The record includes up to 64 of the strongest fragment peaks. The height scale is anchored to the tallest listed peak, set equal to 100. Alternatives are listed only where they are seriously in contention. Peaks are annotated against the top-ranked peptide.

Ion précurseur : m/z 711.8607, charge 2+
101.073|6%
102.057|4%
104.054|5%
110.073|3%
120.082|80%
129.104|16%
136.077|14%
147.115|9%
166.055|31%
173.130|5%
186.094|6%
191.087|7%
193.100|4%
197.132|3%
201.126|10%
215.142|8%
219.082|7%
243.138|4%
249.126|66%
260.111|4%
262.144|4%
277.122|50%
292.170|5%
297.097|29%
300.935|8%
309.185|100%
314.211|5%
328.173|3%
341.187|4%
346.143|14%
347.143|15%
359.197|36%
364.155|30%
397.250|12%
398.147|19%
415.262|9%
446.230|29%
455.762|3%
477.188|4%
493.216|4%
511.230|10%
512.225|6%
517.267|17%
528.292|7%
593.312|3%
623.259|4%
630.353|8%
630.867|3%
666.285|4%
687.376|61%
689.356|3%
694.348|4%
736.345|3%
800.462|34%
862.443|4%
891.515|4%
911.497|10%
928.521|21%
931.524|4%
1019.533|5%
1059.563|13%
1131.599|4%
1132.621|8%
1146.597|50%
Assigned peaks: y1 147.12, y2 262.14, y3 359.20, y4 446.23, y5 517.27, y6 630.35, y7 687.38, y8 800.46, y9 928.52, y10 1059.56, y11 1146.60, b2 277.12, b3 364.16, b5 623.26, b6 736.35, y1-H2O 129.10, y3-H2O 341.19, y9-NH3 911.50, y9-H2O^2 455.76, b3-H2O 346.14, b4-H2O 477.19, a2 249.13, SM-CO internal 191.09, SM internal 219.08, MQ internal 260.11, SMQ internal 347.14, Q immonium 101.07, E immonium 102.06, M immonium 104.05, F immonium 120.08
Likeliest peptide: FESMQIGLASPDK
Reliability: secure, 99%
PTMs: none | Cleavages seen: 11 of 12 | Neutral mass: 1421.707 Da | Residues the ladder does not order: F1-E2

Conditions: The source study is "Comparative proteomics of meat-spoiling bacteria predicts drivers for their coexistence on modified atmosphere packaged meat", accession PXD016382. The sample: material: bacterial cells; medium: meat simulation medium; time: exponential growth phase. Proteins were subjected to digestion with trypsin. Precursors were fragmented using HCD; instrument: Q Exactive HF-X.